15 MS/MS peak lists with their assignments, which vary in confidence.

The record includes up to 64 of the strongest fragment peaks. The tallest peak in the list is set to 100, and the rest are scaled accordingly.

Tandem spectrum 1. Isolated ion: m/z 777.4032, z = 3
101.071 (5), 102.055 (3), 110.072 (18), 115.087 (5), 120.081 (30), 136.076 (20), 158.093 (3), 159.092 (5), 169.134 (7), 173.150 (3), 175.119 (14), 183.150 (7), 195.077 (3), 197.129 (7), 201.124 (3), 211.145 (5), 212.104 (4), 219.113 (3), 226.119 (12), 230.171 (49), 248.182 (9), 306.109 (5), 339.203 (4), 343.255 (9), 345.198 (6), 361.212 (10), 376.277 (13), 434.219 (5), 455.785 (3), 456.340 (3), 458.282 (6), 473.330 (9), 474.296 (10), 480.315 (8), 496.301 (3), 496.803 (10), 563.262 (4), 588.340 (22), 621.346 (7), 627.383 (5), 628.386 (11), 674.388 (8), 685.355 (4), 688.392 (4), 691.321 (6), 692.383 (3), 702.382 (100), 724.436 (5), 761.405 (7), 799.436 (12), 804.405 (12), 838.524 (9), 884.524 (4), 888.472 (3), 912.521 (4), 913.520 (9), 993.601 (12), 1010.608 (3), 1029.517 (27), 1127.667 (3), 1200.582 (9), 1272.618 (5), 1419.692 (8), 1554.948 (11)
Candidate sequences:
  [TMT6plex]-MLNNPLFAGNPQLQEQMR [0.99]
Annotated peaks:
y1+ 175.119
y3+ 434.219
y4+ 563.262
y5+ 691.321
y6+ 804.405
y8+ 1029.517
y10+ 1200.582
b1+ 361.212
b2+ 474.296
b3+ 588.340
b4+ 702.382
b5+ 799.436
b6+ 912.521
y1-NH3+ 158.093
b4-NH3+ 685.355
a4+ 674.388
a6+ 884.524
int(PL-CO) 183.150
int(PL) 211.145
int(NP) 212.104
int(FA) 219.113
int(PQ) 226.119
int(PQL) 339.203
Imm-Q 101.071
Imm-E 102.055
Imm-F 120.081
intact tag 230.171

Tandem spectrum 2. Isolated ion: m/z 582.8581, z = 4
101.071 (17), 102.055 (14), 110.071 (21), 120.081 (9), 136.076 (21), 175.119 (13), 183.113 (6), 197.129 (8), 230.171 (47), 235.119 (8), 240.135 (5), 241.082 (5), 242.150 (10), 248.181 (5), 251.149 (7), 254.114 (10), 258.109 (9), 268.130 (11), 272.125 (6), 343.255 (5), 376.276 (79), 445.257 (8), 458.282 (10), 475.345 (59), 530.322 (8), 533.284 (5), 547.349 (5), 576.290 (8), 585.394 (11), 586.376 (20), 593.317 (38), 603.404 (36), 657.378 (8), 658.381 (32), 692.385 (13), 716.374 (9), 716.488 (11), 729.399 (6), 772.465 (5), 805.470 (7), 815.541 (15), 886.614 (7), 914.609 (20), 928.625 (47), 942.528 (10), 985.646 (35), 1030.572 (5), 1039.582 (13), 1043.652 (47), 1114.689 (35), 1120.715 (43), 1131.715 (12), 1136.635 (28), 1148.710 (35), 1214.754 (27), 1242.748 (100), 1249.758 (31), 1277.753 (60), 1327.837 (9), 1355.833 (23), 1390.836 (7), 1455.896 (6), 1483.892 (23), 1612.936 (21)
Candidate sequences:
  [TMT6plex]-K[Succinyl]K[TMT6plex]VEAQLQELQVK[TMT6plex] [0.90]
Annotated peaks:
y1+ 376.276
y2+ 475.345
y3+ 603.404
y4+ 716.488
b1+ 458.282
b2+ 815.541
b3+ 914.609
b4+ 1043.652
b5+ 1114.689
b6+ 1242.748
b7+ 1355.833
b8+ 1483.892
b9+ 1612.936
y3-H2O+ 585.394
y3-NH3+ 586.376
a3+ 886.614
a6+ 1214.754
a7+ 1327.837
a8+ 1455.896
int(QL) 242.150
int(QE) 258.109
Imm-Q 101.071
Imm-E 102.055
intact tag 230.171

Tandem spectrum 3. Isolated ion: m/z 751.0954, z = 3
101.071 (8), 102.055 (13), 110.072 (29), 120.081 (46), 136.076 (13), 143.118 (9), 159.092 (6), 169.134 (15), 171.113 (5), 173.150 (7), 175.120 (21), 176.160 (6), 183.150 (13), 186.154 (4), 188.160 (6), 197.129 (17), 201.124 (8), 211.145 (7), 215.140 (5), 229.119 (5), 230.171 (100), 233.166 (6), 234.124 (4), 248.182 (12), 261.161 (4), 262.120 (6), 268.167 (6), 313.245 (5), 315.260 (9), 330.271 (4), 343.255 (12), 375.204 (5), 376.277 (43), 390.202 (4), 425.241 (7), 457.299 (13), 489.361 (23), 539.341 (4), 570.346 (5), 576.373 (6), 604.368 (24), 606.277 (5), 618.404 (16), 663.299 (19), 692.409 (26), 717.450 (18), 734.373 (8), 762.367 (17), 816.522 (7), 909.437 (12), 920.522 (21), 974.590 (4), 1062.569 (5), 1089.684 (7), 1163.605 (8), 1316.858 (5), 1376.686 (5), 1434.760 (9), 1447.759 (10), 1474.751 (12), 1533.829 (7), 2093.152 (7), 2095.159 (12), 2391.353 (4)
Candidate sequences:
  [TMT6plex]-LNFIVTGLQDIDK[TMT6plex]C[Carbamidomethyl]R at M+1 [0.99]
Annotated peaks:
y1+ 175.120
y3+ 692.409
y5+ 920.522
y7+ 1163.605
y10+ 1434.760
y11+ 1533.829
b1+ 343.255
b2+ 457.299
b3+ 604.368
b4+ 717.450
b5+ 816.522
b7+ 974.590
a1+ 315.260
a3+ 576.373
int(NFI) 375.204
Imm-Q 101.071
Imm-F 120.081
intact tag 230.171

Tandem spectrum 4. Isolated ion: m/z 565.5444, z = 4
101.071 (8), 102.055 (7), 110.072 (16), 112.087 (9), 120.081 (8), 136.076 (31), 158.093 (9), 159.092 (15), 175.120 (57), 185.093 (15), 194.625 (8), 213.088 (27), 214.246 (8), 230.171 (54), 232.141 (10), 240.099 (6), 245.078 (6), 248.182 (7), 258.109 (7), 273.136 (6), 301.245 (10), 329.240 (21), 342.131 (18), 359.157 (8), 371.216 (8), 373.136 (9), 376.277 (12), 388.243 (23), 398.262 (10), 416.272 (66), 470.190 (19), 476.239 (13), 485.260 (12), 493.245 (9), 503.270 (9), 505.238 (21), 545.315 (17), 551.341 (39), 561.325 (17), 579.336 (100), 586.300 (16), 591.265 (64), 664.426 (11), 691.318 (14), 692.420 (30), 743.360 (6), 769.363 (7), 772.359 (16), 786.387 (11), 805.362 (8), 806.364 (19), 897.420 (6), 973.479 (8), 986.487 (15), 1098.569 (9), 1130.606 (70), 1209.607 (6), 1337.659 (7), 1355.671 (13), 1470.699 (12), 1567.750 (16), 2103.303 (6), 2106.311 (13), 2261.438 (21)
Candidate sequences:
  [TMT6plex]-VSYIPDEQIAQGPEN[Deamidated]GRR [0.98]
Annotated peaks:
y1+ 175.120
y3+ 388.243
y3++ 194.625
y4+ 503.270
y7+ 786.387
y9++ 493.245
y10+ 1098.569
y12+ 1355.671
y13+ 1470.699
y14+ 1567.750
b1+ 329.240
b2+ 416.272
b3+ 579.336
b4+ 692.420
y1-NH3+ 158.093
y3-NH3+ 371.216
y4-H2O+ 485.260
y7-NH3+ 769.363
y8-NH3+ 897.420
y11-NH3+ 1209.607
y12-H2O+ 1337.659
b2-H2O+ 398.262
b3-H2O+ 561.325
a1+ 301.245
a3+ 551.341
a4+ 664.426
int(PD-CO) 185.093
int(PD) 213.088
int(EQ-H2O) 240.099
int(DE) 245.078
int(EQ) 258.109
int(PDE) 342.131
int(DEQ) 373.136
int(PDEQ) 470.190
Imm-Q 101.071
Imm-E 102.055
Imm-R-NH3 112.087
Imm-Y 136.076
intact tag 230.171

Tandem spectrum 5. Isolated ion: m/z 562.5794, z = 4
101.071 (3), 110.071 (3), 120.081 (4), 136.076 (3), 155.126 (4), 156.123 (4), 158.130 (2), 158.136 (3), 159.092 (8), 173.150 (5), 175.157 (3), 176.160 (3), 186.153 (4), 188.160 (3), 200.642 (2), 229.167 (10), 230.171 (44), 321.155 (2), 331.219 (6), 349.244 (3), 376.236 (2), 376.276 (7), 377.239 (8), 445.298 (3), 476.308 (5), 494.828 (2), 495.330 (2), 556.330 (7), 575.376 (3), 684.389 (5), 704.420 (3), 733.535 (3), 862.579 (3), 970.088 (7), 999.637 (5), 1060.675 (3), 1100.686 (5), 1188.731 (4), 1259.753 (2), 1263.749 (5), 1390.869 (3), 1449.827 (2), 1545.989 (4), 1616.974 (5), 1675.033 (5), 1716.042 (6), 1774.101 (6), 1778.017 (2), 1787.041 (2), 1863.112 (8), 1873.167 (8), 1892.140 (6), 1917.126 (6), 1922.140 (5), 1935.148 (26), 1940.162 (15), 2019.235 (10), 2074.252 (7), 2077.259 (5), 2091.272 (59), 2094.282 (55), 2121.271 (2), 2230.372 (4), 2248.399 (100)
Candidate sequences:
  [TMT6plex]-TPQQLWYTHEK[TMT6plex]K[TMT6plex] at M+1 [0.90]
Annotated peaks:
y1+ 376.276
y2+ 733.535
y3+ 862.579
y4+ 999.637
y5+ 1100.686
y6+ 1263.749
y7+ 1449.827
b1+ 331.219
b3+ 556.330
b4+ 684.389
Imm-Q 101.071
Imm-H 110.071
Imm-Y 136.076
Imm-W 159.092
intact tag 230.171

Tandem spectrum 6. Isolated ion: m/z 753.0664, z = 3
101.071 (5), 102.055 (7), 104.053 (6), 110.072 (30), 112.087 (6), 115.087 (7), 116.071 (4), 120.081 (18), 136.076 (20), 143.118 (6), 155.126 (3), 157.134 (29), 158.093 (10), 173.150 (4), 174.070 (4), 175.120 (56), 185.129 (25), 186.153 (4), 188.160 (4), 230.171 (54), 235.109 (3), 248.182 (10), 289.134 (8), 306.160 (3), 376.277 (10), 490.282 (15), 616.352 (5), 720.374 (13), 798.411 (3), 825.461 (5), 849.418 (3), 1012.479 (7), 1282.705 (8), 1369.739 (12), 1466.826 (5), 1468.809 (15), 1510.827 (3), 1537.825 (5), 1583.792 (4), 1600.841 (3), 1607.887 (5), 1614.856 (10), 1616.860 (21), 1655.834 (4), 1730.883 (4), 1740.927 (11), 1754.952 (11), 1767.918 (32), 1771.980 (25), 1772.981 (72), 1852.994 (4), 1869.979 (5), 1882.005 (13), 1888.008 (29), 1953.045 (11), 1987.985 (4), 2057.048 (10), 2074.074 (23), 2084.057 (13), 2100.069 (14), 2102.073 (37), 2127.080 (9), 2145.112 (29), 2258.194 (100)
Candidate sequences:
  LAADDFRVK[TMT6plex]YETELAMR [0.99]
Annotated peaks:
y1+ 175.120
y2+ 306.160
y4+ 490.282
y6+ 720.374
y7+ 849.418
y8+ 1012.479
y9+ 1369.739
y10+ 1468.809
y12+ 1771.980
b2+ 185.129
b11+ 1537.825
b13+ 1767.918
y1-NH3+ 158.093
y2-NH3+ 289.134
y11-NH3+ 1607.887
y12-NH3+ 1754.952
y13-NH3+ 1869.979
y16-NH3+ 2127.080
a2+ 157.134
Imm-E 102.055
Imm-M 104.053
Imm-R-NH3 112.087
Imm-F 120.081
Imm-Y 136.076
intact tag 230.171

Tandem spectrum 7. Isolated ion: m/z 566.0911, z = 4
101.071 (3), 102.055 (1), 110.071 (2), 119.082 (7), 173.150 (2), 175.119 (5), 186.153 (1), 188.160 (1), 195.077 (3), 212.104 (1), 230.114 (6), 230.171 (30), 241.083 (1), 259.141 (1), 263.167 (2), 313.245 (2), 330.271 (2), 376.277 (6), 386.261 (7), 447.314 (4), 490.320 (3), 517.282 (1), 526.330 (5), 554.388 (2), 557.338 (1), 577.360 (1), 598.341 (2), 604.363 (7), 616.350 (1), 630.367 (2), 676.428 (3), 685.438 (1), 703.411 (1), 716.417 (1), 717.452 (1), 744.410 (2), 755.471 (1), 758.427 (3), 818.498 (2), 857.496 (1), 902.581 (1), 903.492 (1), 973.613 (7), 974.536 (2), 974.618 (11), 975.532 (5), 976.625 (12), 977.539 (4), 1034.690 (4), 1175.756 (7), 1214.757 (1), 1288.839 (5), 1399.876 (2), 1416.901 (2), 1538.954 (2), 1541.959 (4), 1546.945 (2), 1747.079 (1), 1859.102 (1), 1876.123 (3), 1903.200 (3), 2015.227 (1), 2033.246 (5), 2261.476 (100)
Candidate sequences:
  TQEK[TMT6plex]EQIK[TMT6plex]TLNNK[TMT6plex] [0.99]
Annotated peaks:
y1+ 376.277
y2+ 490.320
y3+ 604.363
y4+ 717.452
y5+ 818.498
y6+ 1175.756
y7+ 1288.839
y8+ 1416.901
y10+ 1903.200
b2+ 230.114
b4+ 716.417
y8-NH3+ 1399.876
y11-NH3+ 2015.227
b2-H2O+ 212.104
Imm-Q 101.071
Imm-E 102.055
intact tag 230.171

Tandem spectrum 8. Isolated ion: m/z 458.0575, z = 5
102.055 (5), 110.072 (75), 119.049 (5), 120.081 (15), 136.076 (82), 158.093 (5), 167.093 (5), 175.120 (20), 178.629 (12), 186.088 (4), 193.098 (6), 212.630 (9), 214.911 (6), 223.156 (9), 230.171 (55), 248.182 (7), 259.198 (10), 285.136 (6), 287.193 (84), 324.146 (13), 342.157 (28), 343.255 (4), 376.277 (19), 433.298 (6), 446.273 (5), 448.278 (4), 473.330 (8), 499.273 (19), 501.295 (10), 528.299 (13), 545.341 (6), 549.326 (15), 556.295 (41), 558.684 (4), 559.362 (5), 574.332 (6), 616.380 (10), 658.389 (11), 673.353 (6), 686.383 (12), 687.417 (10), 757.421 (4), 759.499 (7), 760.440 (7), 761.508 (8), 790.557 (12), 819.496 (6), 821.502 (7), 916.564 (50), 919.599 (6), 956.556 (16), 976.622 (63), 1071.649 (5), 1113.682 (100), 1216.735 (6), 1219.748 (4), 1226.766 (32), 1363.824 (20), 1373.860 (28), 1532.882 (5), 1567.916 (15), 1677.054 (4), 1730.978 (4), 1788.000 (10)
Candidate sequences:
  [TMT6plex]-GPN[Deamidated]GYGFHLHGEK[TMT6plex]GK[TMT6plex] [0.90]
Annotated peaks:
y1+ 376.277
y2+ 433.298
y3+ 790.557
y4+ 919.599
y5+ 976.622
y6+ 1113.682
y7+ 1226.766
y8+ 1363.824
y10+ 1567.916
y11+ 1730.978
y12+ 1788.000
b1+ 287.193
b3+ 499.273
b4+ 556.295
a1+ 259.198
a4+ 528.299
int(FH) 285.136
int(GFH) 342.157
Imm-E 102.055
Imm-H 110.072
Imm-F 120.081
Imm-Y 136.076
intact tag 230.171

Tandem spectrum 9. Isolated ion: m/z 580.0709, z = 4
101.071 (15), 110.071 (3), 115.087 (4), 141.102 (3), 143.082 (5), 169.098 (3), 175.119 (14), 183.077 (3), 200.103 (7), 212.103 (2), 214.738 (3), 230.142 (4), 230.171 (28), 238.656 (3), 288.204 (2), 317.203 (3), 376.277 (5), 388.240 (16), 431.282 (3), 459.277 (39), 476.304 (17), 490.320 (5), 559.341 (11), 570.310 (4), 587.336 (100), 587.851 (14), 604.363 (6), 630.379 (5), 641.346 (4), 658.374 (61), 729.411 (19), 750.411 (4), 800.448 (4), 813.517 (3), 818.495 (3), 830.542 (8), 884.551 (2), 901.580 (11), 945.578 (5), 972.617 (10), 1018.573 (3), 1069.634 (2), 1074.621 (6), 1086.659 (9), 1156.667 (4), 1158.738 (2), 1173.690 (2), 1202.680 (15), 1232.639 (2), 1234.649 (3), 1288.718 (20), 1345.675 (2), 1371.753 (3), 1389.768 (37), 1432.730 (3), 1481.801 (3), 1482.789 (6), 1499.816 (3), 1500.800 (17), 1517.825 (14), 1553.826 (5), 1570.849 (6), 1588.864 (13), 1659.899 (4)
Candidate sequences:
  [TMT6plex]-SAAQAAAQTN[Deamidated]SNAAGK[TMT6plex]QLR [0.95]
Annotated peaks:
y1+ 175.119
y2+ 288.204
y5+ 830.542
y6+ 901.580
y7+ 972.617
y8+ 1086.659
y9+ 1173.690
y10+ 1288.718
y11+ 1389.768
y12+ 1517.825
y13+ 1588.864
y14+ 1659.899
b1+ 317.203
b2+ 388.240
b3+ 459.277
b4+ 587.336
b5+ 658.374
b6+ 729.411
b7+ 800.448
y5-NH3+ 813.517
y6-NH3+ 884.551
y8-NH3+ 1069.634
y9-NH3+ 1156.667
y11-H2O+ 1371.753
y12-H2O+ 1499.816
y12-NH3+ 1500.800
y12-H2O++ 750.411
y13-H2O+ 1570.849
b4-NH3+ 570.310
b5-NH3+ 641.346
a3+ 431.282
a4+ 559.341
a5+ 630.379
int(AA-CO) 115.087
int(AA) 143.082
int(AQ) 200.103
Imm-Q 101.071
intact tag 230.171

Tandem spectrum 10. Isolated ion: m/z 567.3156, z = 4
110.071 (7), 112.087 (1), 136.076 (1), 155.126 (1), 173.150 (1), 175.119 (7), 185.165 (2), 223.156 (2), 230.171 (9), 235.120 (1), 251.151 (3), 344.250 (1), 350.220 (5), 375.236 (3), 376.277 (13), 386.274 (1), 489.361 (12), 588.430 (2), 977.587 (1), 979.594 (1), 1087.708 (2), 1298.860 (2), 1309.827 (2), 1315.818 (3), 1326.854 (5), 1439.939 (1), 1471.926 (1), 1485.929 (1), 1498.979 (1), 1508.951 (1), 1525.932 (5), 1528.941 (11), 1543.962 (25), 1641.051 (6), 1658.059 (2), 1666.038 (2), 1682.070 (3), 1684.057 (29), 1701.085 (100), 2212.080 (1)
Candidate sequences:
  VIHLSNLPHSGYSDSAVLK[TMT6plex] [0.60]
  something else [0.40]
Annotated peaks:
y1+ 376.277
y2+ 489.361
y3+ 588.430
b3+ 350.220
a2+ 185.165
Imm-H 110.071
Imm-Y 136.076
intact tag 230.171

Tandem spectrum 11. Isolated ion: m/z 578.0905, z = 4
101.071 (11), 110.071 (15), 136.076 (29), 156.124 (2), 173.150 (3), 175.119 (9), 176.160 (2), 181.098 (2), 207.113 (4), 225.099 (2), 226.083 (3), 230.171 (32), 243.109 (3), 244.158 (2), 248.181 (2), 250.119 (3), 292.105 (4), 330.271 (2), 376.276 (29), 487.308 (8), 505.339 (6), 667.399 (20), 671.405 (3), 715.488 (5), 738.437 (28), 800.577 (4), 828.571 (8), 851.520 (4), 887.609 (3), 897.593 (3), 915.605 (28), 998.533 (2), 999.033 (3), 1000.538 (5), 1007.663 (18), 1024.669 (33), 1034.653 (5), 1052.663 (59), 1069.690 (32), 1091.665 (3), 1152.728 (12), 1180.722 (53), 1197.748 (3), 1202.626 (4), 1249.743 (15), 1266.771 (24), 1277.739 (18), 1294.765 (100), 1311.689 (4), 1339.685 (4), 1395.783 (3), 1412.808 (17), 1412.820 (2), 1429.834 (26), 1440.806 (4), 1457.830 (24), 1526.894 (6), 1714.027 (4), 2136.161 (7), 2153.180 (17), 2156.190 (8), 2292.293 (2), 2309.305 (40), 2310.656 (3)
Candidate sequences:
  [TMT6plex]-QK[TMT6plex]ISHQNYIAYQK[TMT6plex] at M+1 [0.99]
Annotated peaks:
y1+ 376.276
y3+ 667.399
y4+ 738.437
y5+ 851.520
b2+ 715.488
b3+ 828.571
b4+ 915.605
b5+ 1052.663
b6+ 1180.722
b7+ 1294.765
b8+ 1457.830
y2-NH3+ 487.308
y2-NH3++ 244.158
b4-H2O+ 897.593
b5-H2O+ 1034.653
b7-NH3+ 1277.739
b8-NH3+ 1440.806
a3+ 800.577
a4+ 887.609
a5+ 1024.669
a6+ 1152.728
a7+ 1266.771
a8+ 1429.834
int(SH) 225.099
int(QN) 243.109
Imm-Q 101.071
Imm-H 110.071
Imm-Y 136.076
intact tag 230.171

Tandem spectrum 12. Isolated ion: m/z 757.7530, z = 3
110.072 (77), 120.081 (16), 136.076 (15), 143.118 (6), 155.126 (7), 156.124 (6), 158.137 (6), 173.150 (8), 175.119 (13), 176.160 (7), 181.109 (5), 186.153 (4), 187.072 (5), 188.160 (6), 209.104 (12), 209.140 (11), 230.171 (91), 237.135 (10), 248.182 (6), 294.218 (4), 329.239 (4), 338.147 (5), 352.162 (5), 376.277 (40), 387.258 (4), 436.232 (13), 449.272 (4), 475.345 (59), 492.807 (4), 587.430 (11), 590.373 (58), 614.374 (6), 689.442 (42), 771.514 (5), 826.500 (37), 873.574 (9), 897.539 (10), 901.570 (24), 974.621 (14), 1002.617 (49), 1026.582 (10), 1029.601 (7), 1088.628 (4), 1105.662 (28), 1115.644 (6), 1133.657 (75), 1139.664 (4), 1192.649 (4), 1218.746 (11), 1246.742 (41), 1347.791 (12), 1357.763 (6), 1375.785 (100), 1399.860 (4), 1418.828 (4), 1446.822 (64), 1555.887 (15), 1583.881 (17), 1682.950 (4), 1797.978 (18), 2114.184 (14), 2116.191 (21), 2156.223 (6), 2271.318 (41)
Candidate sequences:
  DAIFK[TMT6plex]QFHFK[TMT6plex]DFNR [0.40]
  something else [0.60]
Annotated peaks:
y1+ 175.119
y3+ 436.232
y7+ 1192.649
y13+ 2156.223
b2+ 187.072
Imm-H 110.072
Imm-F 120.081
intact tag 230.171

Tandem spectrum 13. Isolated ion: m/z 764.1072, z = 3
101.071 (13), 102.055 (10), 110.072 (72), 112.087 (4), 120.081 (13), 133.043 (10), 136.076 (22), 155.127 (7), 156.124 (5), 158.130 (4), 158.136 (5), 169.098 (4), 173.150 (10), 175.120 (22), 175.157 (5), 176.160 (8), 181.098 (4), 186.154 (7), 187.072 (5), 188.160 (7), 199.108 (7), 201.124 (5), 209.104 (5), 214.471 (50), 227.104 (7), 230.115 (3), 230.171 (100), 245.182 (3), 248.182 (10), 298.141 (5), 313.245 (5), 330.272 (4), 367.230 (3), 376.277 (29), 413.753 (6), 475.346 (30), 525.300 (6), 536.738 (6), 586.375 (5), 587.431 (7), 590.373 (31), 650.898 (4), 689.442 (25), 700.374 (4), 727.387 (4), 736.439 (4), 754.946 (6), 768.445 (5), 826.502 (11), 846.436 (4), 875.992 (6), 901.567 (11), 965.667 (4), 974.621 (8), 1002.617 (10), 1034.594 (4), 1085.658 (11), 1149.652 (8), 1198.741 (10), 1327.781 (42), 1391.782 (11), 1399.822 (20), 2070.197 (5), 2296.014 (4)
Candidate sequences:
  [TMT6plex]-K[TMT6plex]WQTM[Oxidation]IEAHVDVK[TMT6plex] at M+2 [0.99]
Annotated peaks:
y1+ 376.277
y2+ 475.346
y3+ 590.373
y4+ 689.442
y5+ 826.502
y5++ 413.753
b1+ 587.431
b3+ 901.567
b4+ 1002.617
b5+ 1149.652
b7+ 1391.782
b5-CH4SO+ 1085.658
b6-CH4SO+ 1198.741
b7-CH4SO+ 1327.781
a4+ 974.621
Imm-Q 101.071
Imm-E 102.055
Imm-H 110.072
intact tag 230.171

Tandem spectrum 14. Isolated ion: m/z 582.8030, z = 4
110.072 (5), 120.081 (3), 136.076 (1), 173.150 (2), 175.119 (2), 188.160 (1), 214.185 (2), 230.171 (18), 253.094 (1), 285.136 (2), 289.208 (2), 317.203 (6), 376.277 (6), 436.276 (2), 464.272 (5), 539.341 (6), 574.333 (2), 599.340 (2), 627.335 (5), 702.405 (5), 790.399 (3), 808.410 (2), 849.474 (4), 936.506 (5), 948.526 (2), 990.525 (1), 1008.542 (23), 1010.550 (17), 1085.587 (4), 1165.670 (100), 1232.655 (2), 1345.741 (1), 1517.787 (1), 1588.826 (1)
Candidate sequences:
  LQFHDVAGDIFHQQC[Carbamidomethyl]K[TMT6plex]R [0.90]
Annotated peaks:
y1+ 175.119
y5+ 948.526
y6+ 1085.587
y7+ 1232.655
y8+ 1345.741
y10+ 1517.787
y11+ 1588.826
Imm-H 110.072
Imm-F 120.081
intact tag 230.171

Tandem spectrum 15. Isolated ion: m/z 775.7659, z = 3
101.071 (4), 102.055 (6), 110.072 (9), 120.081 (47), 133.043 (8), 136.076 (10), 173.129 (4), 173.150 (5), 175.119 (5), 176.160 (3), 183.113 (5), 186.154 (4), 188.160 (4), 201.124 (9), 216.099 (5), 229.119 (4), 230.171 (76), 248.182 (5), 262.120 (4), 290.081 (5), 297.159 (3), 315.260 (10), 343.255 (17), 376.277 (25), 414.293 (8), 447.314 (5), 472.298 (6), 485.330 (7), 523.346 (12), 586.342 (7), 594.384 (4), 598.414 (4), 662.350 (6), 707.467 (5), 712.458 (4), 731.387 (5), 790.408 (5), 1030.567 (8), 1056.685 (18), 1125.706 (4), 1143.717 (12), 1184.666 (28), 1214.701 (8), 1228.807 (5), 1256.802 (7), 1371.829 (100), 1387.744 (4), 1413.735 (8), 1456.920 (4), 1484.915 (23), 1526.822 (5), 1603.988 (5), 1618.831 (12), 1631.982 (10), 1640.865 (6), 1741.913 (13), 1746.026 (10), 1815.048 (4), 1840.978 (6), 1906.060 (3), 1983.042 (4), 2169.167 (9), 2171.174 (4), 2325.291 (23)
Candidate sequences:
  [TMT6plex]-LAALNPESNTAGLDIFAK[TMT6plex], carrying a sodium ion in place of a proton (+21.982 Da) at an undetermined site [0.90]
Annotated peaks:
y1+ 376.277
y2+ 447.314
y3+ 594.384
y4+ 707.467
y11+ 1387.744
y15+ 1840.978
y17+ 1983.042
b1+ 343.255
b2+ 414.293
b3+ 485.330
b4+ 598.414
b5+ 712.458
b14+ 1618.831
a1+ 315.260
p+ 2325.291
Imm-E 102.055
Imm-F 120.081
intact tag 230.171

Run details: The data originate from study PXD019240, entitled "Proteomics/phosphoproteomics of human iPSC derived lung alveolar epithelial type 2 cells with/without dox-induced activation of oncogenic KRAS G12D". Biological source: Homo sapiens. Proteins were proteolysed with trypsin. Acquired on Q Exactive HF-X. Fragment peaks have been charge-reduced to 1+ wherever their charge could be determined.